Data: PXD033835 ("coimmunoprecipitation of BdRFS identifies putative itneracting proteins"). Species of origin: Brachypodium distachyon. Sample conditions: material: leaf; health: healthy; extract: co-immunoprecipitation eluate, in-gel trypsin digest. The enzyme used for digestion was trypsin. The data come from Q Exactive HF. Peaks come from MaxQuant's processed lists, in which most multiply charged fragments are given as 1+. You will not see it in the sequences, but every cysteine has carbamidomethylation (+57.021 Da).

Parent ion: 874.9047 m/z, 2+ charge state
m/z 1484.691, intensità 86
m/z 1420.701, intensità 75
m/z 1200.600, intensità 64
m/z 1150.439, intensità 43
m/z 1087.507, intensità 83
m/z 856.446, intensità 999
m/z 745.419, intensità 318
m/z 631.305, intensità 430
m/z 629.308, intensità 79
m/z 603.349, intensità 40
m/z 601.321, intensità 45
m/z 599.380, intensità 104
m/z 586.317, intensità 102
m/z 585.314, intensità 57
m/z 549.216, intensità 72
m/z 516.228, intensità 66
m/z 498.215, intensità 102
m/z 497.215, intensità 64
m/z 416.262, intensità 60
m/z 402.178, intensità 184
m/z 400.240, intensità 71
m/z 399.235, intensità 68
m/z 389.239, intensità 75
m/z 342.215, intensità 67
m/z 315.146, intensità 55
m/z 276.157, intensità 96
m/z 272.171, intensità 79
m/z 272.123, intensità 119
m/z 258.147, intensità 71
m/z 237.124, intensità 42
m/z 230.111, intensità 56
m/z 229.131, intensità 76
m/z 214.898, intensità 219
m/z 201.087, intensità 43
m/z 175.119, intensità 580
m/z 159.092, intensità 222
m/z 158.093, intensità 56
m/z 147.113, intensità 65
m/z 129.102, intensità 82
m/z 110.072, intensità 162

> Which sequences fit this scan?
#1 TYHM(ox)IDEDEPILEK - 0.99

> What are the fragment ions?
110.072 immonium H, 129.102 y1-H2O, 147.113 y1, 237.124 a2, 258.147 y2-H2O, 276.157 y2, 389.239 y3, 402.178 b3, 549.216 b4, 599.380 y5, 1087.507 y9, 1150.439 b9, 1200.600 y10, 1420.701 y12-CH4SO, 1484.691 y12

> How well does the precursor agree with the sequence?
m/z calculated: 874.9060. Resulting error: -1.5 ppm.